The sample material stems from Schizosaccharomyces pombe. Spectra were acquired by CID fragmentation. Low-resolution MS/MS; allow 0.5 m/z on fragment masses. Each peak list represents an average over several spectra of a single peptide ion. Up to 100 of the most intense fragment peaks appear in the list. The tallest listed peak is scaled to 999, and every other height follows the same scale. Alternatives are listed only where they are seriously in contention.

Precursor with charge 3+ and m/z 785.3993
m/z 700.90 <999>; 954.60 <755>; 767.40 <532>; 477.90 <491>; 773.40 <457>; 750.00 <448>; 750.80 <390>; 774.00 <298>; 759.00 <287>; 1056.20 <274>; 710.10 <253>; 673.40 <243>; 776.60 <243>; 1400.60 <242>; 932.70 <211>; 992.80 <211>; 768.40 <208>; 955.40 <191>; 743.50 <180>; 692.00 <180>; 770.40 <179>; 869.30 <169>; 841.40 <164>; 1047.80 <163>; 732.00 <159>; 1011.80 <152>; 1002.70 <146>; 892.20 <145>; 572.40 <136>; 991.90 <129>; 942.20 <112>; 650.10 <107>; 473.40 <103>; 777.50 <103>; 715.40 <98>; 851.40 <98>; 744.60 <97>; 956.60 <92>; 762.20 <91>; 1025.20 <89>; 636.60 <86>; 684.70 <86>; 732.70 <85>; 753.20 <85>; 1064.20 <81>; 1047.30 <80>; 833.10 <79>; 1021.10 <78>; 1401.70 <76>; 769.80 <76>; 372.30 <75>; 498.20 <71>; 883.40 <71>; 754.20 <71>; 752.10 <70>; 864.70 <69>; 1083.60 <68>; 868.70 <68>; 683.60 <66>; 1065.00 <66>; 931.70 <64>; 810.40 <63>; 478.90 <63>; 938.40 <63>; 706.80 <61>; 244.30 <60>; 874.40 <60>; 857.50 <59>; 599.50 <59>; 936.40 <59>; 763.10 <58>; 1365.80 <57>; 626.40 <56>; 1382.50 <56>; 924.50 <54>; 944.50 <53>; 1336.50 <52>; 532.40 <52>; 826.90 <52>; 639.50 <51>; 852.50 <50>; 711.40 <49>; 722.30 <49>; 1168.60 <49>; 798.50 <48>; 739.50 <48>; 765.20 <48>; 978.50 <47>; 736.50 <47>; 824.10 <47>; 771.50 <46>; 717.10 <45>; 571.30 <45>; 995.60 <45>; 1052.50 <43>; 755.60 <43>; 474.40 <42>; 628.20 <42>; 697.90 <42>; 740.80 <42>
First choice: LGTPNSDIASSNNEPALTVTGAPK
Confidence in the match: firm, 99%
Runners-up: -
PTMs: none | Theoretical neutral mass: 2353.1761 Da | Share of listed intensity explained: 40% | Cleavages seen: 11 of 23 | Protein: Nuclear protein localization protein 4 (npl4, Q9P780) | Position in protein: 79-102 | Organism: Schizosaccharomyces pombe
Explained peaks:
- b(14) 2+, 700.90
- y(10), 954.60
- y(10) 2+, 477.90
- b(22) 2+, 1056.20
- y(7), 673.40
- b(14), 1400.60
- b(19)-H2O 2+, 932.70
- y(10) isotope, 955.40
- y(15) 2+, 743.50
- b(14)-H2O 2+, 692.00
- b(9), 869.30
- b(17) 2+ or a(9), 841.40
- b(18) 2+, 892.20
- y(6), 572.40
- b(20) 2+, 991.90
- y(5), 473.40
- b(9)-H2O, 851.40
- b(13) 2+, 636.60
- b(14) isotope, 1401.70
- y(4), 372.30
- y(11), 1083.60
- y(9), 857.50
- y(12) 2+, 599.50
- b(8), 798.50
- y(5) isotope, 474.40